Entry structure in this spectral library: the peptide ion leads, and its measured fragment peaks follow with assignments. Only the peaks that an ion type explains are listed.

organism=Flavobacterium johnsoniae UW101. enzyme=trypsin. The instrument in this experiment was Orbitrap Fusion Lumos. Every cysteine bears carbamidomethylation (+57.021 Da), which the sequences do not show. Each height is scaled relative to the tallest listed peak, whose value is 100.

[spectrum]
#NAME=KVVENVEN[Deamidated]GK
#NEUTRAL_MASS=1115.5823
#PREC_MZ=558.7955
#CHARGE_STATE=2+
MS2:
129.1012 100 [y1-H2O+]
147.1115 10 [y1+]
204.1326 28 [y2+]
319.1590 29 [y3+]
343.1591 15 [VEN internal]
448.2020 18 [y4+]
790.3530 18 [y7+]
889.4193 80 [y8+]
988.4875 40 [y9+]
Estimated confidence: near certain, 98%